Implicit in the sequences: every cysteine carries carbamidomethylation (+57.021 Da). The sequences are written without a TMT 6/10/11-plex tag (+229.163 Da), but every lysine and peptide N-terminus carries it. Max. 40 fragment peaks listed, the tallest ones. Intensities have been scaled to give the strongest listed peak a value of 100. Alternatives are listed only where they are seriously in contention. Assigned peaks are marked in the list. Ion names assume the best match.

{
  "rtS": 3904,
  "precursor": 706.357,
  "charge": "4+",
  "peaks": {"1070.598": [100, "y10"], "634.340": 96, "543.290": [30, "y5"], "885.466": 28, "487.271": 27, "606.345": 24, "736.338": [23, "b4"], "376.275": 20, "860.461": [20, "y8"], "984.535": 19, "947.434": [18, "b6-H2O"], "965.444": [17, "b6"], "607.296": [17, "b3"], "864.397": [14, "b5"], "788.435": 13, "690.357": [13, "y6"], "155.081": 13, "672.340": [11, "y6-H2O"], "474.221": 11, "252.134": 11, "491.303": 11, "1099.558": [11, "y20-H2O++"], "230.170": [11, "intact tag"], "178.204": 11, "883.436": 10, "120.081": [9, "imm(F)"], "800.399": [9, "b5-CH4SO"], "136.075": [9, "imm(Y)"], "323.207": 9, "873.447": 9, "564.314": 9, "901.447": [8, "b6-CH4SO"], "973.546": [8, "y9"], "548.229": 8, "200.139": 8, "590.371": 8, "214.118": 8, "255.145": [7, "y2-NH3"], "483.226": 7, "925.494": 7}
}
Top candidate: M(+15.99)TEEQTLVMYSGHPLGLFPSSPR
Confidence: 90%
Mods: oxidation on M1
Calculated monoisotopic mass: 2821.3982 Da
Cleavages seen: 9 of 22
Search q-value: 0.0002
Source protein: Urocanate hydratase (Uroc1, Q8VC12)
Location: 148-170
Protein's organism: Mus musculus
Neutral mass: 2821.399 Da
Order not fixed by the main ion series: M1-E3, L7-H13, G16-L17, P19-R23
Apparently also in the isolation window: EAGFPPGVVNIVPGYGPTAGAAISSHM(+15.99)DVDK, 5+, precursor 706.37. Ions: y1 376.275, b3 487.271, y2 491.303, y3 590.371, b4 634.340, b7 885.466, b8 984.535

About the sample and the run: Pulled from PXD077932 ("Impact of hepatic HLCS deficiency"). The sample derives from Mus musculus. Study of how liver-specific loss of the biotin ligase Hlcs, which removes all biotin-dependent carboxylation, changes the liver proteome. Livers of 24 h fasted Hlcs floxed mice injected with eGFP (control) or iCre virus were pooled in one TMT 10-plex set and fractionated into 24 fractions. Recorded for this sample: run type: fraction series; material: liver; genotype: Hlcs floxed; time: 24 h fasted; tmt mix: eGFP-injected control and iCre-injected Hlcs liver knockout; fraction: 5. The digest was prepared with trypsin. Acquisition: HCD on Orbitrap Fusion Lumos.